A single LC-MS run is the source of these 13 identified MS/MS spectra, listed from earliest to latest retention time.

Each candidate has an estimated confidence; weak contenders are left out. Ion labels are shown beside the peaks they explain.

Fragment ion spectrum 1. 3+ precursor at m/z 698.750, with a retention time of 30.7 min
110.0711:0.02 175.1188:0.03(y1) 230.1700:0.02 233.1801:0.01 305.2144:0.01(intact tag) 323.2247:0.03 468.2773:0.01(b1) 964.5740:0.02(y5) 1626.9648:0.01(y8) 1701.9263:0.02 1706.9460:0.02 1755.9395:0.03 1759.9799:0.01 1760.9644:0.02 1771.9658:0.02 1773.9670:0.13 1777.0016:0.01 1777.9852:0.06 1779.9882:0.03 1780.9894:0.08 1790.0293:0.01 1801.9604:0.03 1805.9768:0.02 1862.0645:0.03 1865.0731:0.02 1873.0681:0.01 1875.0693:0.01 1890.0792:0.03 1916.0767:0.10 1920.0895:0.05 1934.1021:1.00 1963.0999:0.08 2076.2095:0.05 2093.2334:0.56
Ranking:
1. (tmtpro)-YTK(tmtpro)EEEVK(tmtpro)R	0.90

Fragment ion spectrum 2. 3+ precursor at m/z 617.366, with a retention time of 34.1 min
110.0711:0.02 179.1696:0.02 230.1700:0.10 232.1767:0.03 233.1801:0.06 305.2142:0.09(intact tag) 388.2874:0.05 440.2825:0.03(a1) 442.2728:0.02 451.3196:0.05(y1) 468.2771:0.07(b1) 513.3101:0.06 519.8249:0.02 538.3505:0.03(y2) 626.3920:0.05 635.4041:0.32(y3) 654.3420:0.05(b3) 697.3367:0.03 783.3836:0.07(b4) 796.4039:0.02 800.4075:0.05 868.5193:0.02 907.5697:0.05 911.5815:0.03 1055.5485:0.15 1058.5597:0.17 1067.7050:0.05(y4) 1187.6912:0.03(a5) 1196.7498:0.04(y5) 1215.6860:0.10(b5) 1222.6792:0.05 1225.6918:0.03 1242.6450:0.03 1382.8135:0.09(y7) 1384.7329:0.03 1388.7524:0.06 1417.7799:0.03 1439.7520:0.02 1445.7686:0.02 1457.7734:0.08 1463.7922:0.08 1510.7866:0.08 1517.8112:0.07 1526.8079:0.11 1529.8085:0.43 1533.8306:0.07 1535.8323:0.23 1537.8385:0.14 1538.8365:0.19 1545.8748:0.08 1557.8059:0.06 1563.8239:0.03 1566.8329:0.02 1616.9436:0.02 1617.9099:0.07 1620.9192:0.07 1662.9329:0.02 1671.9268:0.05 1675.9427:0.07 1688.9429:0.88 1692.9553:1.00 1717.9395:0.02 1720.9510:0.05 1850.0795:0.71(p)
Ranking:
1. (tmtpro)-YGEEK(tmtpro)PSK(tmtpro)	0.90
Probably co-isolated: (tmtpro)-HALLEADVAAHQDR [z=3] - b2 513.3101, b3 626.3920, y6 697.3367, y7 796.4039, b5 868.5193

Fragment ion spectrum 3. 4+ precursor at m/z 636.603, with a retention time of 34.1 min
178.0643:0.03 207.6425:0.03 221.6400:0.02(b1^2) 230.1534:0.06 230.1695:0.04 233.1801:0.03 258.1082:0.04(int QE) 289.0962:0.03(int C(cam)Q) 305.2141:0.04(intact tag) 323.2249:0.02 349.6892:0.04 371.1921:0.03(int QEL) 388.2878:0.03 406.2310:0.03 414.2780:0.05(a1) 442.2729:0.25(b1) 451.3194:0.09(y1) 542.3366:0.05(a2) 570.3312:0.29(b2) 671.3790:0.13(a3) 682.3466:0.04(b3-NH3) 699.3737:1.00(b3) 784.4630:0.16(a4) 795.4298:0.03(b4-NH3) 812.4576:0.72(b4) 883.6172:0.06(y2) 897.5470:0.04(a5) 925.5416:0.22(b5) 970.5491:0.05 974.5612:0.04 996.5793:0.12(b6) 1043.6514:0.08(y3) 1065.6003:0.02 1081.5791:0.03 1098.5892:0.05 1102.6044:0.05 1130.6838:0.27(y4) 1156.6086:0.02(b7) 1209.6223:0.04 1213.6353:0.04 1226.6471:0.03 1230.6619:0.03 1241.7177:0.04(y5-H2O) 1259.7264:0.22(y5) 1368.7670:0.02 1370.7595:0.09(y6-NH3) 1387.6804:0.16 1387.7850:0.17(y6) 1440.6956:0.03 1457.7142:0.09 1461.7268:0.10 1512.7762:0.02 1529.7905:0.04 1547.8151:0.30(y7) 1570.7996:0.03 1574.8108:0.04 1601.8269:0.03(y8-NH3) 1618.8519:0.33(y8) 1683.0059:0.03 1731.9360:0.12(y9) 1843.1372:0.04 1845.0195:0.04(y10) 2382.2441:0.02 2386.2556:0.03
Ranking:
1. (tmtpro)-HQELLAC(cam)QESC(cam)K(tmtpro)K(tmtpro)	0.99

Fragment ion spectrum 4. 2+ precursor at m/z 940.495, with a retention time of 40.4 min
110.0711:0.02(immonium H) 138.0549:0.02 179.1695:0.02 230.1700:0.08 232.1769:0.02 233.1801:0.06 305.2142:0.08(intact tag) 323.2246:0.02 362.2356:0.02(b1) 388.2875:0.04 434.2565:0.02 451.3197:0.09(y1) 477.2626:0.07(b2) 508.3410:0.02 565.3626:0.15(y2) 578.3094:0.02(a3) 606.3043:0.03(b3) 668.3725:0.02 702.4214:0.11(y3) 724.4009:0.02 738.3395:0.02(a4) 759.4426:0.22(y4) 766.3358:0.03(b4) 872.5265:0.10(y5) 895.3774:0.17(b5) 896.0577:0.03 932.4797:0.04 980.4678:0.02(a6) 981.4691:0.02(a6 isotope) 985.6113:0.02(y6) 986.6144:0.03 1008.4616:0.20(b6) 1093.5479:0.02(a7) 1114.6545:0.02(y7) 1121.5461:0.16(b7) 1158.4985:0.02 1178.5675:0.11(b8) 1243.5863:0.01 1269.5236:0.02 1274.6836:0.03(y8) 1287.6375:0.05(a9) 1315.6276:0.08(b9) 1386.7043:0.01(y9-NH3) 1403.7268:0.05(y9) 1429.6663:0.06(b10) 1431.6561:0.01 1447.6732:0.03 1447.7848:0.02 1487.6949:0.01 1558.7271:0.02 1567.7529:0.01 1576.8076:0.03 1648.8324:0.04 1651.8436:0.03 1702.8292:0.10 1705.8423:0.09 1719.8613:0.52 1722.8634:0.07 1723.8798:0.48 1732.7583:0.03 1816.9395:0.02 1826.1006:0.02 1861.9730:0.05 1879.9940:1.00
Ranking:
1. (tmtpro)-GDEC(cam)ELLGHNK(tmtpro)	0.99

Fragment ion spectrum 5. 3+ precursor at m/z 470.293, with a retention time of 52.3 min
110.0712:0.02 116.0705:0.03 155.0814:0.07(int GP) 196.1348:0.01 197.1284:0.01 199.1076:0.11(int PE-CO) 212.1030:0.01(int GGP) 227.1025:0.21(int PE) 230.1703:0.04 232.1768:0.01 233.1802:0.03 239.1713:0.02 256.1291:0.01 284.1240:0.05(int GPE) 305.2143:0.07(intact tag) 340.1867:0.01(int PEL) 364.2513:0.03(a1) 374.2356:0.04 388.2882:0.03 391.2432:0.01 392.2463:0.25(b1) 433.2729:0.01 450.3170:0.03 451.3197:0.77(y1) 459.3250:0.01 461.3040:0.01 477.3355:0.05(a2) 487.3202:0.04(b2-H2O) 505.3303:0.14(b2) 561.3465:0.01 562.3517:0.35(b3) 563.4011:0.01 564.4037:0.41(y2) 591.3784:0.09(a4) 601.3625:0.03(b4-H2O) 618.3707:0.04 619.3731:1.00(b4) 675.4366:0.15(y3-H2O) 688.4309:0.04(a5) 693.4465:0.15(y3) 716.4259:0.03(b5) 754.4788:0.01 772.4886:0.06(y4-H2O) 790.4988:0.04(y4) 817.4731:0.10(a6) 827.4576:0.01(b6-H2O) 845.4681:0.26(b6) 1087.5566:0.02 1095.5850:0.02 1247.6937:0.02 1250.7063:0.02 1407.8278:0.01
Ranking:
1. (tmtpro)-SIGGPELK(tmtpro)	0.99

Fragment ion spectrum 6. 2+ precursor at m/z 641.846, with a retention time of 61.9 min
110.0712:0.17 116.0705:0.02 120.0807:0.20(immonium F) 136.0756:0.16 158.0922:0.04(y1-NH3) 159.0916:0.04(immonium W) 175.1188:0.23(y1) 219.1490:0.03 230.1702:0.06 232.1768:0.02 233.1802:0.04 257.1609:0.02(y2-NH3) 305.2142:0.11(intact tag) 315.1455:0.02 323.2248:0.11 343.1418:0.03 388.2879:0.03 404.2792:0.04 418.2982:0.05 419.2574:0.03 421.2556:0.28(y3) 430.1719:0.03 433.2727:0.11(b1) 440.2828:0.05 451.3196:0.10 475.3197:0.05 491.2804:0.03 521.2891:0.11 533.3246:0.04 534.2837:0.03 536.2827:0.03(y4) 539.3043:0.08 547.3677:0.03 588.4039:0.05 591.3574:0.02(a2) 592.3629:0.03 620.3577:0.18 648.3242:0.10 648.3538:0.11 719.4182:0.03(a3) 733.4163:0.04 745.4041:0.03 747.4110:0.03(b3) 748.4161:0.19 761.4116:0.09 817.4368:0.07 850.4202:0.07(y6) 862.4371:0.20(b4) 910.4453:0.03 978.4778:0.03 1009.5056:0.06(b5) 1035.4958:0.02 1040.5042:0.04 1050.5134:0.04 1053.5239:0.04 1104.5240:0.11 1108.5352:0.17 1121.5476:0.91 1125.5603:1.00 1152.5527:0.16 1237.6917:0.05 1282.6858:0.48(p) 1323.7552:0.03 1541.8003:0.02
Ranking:
1. (tmtpro)-QWQDFVR	0.98

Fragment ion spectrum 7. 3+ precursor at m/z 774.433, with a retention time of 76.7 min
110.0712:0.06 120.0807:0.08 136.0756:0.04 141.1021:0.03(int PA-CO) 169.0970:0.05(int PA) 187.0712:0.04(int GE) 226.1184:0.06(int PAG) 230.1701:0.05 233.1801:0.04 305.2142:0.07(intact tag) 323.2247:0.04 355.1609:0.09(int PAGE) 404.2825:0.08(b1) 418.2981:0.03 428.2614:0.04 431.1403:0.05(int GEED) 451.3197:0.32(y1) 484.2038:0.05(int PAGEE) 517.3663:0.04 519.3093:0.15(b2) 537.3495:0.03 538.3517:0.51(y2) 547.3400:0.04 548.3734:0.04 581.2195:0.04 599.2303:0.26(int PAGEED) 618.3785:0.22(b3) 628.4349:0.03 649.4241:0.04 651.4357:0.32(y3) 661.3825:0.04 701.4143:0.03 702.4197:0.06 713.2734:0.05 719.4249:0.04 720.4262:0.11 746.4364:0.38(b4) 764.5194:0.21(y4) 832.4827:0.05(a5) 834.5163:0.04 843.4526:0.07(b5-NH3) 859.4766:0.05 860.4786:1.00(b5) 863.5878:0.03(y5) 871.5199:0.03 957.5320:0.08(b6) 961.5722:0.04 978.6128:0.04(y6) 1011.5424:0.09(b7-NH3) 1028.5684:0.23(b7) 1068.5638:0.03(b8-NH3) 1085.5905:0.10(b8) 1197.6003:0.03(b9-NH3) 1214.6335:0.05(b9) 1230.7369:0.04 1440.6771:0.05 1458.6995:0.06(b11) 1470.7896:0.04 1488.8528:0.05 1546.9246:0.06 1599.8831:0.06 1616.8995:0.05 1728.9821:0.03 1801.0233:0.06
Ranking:
1. (tmtpro)-VDVQNPAGEEDVLLSK(tmtpro)	0.99

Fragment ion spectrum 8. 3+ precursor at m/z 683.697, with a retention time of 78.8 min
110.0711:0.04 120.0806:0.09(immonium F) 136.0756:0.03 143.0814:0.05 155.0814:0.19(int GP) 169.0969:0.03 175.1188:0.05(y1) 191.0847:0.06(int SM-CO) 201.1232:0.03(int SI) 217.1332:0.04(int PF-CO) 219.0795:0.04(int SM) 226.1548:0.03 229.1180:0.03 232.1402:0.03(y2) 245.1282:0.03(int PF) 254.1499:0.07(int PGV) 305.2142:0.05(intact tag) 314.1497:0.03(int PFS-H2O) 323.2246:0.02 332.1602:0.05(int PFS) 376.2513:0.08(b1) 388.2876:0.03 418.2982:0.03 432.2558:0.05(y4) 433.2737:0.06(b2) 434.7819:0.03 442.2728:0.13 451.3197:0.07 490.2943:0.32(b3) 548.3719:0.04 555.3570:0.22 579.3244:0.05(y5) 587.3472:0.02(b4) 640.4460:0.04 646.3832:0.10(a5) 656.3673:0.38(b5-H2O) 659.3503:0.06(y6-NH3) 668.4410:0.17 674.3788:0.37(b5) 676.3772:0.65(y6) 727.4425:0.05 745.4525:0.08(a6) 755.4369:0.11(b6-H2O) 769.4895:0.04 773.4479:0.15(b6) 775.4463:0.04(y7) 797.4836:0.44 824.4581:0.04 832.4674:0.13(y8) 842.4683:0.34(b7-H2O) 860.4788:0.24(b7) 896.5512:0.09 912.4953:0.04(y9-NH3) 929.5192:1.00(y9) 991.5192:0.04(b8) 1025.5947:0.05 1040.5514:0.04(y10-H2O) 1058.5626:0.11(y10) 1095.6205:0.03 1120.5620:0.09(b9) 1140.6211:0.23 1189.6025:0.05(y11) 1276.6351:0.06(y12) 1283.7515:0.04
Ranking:
1. (tmtpro)-AGGPSVSMEPGVPFSIGR	0.99

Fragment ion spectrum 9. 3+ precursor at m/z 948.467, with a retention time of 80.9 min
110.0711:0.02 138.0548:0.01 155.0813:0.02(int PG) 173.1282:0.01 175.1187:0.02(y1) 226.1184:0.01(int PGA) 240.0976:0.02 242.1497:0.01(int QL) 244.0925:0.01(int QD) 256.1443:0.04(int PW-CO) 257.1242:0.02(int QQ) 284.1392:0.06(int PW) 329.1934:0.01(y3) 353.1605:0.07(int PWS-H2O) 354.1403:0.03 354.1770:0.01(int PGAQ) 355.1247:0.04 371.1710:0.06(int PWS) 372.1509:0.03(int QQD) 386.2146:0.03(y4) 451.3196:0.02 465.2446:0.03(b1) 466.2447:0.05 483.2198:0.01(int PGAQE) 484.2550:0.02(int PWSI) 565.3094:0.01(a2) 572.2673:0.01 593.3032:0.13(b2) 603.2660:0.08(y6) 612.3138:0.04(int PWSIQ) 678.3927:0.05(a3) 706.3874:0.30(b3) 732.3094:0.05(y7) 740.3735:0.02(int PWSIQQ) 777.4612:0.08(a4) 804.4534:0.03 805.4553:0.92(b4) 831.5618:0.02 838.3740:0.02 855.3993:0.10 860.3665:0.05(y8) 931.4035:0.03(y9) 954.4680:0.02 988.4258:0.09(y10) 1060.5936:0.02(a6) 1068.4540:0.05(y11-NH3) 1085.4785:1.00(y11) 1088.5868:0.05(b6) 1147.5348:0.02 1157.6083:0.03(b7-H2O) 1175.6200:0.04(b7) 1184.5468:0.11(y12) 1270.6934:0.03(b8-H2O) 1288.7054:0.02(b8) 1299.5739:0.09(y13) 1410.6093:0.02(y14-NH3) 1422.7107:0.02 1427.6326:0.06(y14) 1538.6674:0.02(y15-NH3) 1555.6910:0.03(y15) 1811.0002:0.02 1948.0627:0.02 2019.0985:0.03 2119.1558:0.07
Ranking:
1. (tmtpro)-C(cam)QLVPWSIQQDVPGAQEGC(cam)GPGR	0.99

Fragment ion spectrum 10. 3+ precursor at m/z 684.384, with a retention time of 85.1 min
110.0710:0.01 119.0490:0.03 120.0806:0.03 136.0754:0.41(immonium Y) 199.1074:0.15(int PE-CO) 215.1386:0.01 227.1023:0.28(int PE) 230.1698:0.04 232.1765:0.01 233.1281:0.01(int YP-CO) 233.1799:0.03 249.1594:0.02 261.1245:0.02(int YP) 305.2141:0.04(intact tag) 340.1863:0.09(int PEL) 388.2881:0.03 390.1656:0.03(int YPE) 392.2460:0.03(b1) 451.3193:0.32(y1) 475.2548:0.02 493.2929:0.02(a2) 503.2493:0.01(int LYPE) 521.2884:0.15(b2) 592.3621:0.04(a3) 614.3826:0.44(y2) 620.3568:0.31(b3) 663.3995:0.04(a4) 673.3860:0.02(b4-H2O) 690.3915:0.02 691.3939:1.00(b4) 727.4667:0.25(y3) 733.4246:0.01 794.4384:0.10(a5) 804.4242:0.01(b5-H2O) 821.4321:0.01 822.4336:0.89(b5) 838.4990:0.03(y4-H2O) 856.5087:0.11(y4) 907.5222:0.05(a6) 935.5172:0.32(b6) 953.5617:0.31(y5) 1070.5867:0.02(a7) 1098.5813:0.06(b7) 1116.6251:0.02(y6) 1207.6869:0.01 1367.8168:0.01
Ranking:
1. (tmtpro)-SEVAMLYPELYK(tmtpro)	0.99

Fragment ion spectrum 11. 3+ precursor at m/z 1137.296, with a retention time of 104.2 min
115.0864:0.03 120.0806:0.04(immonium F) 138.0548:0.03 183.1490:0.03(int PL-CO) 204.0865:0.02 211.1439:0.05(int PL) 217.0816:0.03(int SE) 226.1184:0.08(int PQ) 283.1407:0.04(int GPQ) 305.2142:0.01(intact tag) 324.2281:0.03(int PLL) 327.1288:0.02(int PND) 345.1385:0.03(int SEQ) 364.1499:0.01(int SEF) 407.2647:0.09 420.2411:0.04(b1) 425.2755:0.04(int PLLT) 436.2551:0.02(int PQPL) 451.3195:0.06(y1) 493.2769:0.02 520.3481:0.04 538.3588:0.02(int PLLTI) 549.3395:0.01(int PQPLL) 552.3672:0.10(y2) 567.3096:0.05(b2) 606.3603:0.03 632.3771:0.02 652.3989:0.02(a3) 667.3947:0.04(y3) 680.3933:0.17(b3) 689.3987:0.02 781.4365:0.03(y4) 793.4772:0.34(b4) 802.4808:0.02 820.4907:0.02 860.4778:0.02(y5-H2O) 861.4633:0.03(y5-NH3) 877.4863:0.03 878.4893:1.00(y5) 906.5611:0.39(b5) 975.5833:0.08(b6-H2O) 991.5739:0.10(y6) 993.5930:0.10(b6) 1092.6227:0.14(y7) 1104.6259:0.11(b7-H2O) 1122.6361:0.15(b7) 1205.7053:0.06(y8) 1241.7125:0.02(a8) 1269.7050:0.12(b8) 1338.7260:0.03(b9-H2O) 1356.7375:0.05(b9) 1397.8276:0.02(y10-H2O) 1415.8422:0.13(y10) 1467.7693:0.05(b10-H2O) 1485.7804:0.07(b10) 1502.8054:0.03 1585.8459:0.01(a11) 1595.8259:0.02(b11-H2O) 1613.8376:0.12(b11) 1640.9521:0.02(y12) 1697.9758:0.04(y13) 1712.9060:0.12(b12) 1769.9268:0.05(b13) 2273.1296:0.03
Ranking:
1. (tmtpro)-DFILISEFSEQVGPQPLLTIPNDTK(tmtpro)	0.99

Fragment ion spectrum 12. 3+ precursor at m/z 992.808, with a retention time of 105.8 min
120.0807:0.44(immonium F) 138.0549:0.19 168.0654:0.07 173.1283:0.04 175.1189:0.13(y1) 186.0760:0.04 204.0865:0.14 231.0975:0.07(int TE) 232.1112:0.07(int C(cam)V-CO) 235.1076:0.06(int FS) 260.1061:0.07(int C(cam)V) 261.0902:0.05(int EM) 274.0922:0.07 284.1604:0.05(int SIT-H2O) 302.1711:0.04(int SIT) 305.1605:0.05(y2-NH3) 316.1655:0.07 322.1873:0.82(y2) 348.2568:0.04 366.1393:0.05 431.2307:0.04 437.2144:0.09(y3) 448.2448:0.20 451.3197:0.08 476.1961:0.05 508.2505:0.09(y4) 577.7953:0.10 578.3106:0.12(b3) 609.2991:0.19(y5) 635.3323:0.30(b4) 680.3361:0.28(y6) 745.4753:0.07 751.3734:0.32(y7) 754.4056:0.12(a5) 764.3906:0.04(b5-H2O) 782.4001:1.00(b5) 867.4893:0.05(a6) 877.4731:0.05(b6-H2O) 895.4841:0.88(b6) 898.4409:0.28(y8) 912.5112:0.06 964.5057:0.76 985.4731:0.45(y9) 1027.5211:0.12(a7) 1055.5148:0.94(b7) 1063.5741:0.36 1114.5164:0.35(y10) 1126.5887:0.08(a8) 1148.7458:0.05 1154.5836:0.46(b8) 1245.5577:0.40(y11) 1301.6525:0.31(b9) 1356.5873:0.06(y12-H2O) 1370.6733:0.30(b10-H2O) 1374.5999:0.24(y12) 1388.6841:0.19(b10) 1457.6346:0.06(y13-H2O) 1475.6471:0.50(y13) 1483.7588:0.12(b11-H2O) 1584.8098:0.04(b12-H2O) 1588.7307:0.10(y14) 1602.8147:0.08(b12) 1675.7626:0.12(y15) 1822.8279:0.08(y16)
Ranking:
1. (tmtpro)-SGEGFLC(cam)VFSITEMESFAATADFR	0.99

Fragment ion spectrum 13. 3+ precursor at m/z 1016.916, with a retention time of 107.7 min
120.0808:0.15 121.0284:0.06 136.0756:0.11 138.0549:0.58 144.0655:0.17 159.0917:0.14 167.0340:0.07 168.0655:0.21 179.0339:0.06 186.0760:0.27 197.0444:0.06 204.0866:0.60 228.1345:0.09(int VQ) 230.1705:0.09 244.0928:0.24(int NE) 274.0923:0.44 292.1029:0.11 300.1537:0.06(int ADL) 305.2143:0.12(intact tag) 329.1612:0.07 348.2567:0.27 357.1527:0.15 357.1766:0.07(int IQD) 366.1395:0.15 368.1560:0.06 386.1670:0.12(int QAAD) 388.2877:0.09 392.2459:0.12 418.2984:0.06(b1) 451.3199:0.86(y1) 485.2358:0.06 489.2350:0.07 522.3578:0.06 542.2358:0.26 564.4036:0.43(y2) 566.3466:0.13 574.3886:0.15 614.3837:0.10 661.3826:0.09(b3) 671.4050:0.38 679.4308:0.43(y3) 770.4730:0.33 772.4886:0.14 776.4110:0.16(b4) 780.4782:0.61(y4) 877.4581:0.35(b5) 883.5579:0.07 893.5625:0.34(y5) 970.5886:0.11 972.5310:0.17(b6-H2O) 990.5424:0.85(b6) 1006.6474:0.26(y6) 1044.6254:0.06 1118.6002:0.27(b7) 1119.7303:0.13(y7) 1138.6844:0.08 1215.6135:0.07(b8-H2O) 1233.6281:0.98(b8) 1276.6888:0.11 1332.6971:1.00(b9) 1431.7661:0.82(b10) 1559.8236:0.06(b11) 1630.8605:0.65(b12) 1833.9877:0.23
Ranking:
1. (tmtpro)-LNEDTIQDVVQAADLLLLTDLK(tmtpro)	0.99

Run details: In terms of species, the sample is from Rattus norvegicus. Experimental condition: material: hippocampus; time: aged (70 weeks old at start); tmt mix: ethanol gavage and water gavage rats; fraction: 17. Protease used: trypsin. MS used: Q Exactive HF.